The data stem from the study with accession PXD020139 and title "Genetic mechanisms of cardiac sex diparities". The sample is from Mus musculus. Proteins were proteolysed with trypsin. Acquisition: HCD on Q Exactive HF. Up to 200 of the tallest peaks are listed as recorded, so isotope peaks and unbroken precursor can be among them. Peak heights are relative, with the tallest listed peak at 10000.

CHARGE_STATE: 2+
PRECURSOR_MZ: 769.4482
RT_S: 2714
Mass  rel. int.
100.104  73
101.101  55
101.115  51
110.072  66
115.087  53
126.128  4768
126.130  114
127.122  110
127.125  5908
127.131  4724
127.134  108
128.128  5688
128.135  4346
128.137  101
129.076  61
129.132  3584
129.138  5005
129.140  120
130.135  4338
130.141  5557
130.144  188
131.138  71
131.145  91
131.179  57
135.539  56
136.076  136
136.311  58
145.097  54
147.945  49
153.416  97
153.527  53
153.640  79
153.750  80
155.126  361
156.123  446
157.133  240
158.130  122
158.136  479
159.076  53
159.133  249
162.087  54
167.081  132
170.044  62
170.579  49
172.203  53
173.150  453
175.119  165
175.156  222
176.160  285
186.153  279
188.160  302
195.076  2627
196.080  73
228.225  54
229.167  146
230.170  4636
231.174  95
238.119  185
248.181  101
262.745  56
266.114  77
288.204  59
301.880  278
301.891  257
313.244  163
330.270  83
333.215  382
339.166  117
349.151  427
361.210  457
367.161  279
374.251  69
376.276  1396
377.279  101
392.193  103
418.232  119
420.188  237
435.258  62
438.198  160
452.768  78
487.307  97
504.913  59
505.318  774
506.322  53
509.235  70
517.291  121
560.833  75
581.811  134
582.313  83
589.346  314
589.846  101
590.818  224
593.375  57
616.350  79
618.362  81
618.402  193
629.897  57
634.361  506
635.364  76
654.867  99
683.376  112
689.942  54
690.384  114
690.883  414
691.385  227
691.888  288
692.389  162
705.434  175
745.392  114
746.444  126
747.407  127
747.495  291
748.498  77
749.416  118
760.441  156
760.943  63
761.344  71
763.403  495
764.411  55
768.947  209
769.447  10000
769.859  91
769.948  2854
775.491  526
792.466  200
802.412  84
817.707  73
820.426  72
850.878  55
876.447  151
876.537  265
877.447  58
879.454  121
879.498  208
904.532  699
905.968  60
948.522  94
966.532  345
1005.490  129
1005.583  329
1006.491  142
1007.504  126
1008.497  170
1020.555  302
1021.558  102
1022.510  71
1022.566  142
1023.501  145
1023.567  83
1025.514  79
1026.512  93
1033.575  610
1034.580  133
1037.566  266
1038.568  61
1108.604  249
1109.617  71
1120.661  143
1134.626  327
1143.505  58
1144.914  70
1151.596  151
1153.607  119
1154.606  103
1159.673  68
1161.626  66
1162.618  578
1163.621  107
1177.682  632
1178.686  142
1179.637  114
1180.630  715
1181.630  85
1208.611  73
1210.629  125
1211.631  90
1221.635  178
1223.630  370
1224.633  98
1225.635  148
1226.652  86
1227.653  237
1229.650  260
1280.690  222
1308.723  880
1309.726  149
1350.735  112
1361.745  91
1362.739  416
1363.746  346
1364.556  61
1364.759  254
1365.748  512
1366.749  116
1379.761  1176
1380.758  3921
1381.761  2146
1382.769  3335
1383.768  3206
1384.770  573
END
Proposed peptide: [+229.1629]-MGK[+229.1629]EEEK[+229.1629] (confidence 0.99)
Mods: a TMT 6/10/11-plex tag on the N-terminus, a TMT 6/10/11-plex tag on K3 and a TMT 6/10/11-plex tag on K7
Formula: C58[13C]12H119N12[15N]3O20S
Calculated monoisotopic mass: 1536.8790 Da
Share of listed intensity explained: 66%
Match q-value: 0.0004
Taxon: Mus musculus
Residues whose order the peaks leave open: none
Fragment matches:
ion	m/z
reporter ion	126.13
reporter ion	126.13
reporter ion	127.12
reporter ion	127.13
reporter ion	127.13
reporter ion	127.13
reporter ion	128.13
reporter ion	128.14
reporter ion	128.14
reporter ion	129.13
reporter ion	129.14
reporter ion	129.14
reporter ion	130.14
reporter ion	130.14
reporter ion	130.14
reporter ion	131.14
reporter ion	131.15
intact tag	230.17
intact tag M+1	231.17
a1	333.22
b1	361.21
y1	376.28
y1 M+1	377.28
b2	418.23
b4++	452.77
y2-H2O	487.31
y2	505.32
y2 M+1	506.32
b5++	517.29
y5++	560.83
b6++	581.81
b6++ M+1	582.31
y6++	589.35
y6++ M+1	589.85
y3-H2O	616.35
y3	634.36
y3 M+1	635.36
y4-H2O	745.39
a3	747.50
a3 M+1	748.50
precursor-H2O++	760.44
precursor-H2O++ M+1	760.94
y4	763.40
y4 M+1	764.41
precursor++	769.45
precursor++ M+1	769.95
b3	775.49
a4	876.54
b4	904.53
a5	1005.58
b5	1033.58
b5 M+1	1034.58
y5	1120.66
a6	1134.63
y6-H2O	1159.67
b6	1162.62
b6 M+1	1163.62
y6	1177.68
y6 M+1	1178.69